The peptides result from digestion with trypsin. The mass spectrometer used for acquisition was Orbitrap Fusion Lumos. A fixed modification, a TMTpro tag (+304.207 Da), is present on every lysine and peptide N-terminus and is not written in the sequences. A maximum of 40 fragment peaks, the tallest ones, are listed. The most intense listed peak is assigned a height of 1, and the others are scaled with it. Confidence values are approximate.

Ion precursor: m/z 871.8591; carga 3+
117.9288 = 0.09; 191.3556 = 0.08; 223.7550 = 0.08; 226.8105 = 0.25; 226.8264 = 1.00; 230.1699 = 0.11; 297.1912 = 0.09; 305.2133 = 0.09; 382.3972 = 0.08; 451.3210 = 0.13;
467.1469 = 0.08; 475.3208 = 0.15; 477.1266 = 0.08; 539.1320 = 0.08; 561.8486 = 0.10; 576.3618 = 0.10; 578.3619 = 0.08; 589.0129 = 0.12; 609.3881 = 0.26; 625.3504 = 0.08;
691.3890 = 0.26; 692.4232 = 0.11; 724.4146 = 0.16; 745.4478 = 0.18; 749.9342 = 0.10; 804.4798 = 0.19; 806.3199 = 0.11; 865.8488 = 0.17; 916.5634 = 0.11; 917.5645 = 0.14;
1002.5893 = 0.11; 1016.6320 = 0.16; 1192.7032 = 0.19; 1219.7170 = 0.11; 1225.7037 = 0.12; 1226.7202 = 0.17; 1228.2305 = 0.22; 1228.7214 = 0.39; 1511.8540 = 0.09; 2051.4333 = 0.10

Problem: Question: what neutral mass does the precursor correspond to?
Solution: The neutral mass is 2612.555 Da, from (m/z − 1.00728) × 3.

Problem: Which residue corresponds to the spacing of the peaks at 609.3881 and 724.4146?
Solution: It works out to 115.0265, which fits aspartate (D) (residue mass 115.0269).

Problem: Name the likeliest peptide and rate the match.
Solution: GITDILVVDNLKDGTK
Confidence in the match: 99%

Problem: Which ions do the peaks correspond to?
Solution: 609.39: y3 | 691.39: b4 | 804.48: b5 | 865.85: precursor-H2O^3 | 1016.63: b7 | 724.41: y4 | 475.32: b2 | 917.56: b6 | 451.32: y1 | 692.42: y7^2 | 749.93: y8^2 | 576.36: b3 | 305.21: tag ion

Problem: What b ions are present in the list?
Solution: b2, b3, b4, b5, b6 and b7.

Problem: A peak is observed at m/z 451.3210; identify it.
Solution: Assignment for m/z 451.3210: y1, i.e. the last residue (K), charge 1+.

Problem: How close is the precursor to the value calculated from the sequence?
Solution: The calculated m/z is 871.8596, so the error is -0.6 ppm.

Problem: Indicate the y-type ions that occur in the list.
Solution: y1, y3, y4, y7 and y8.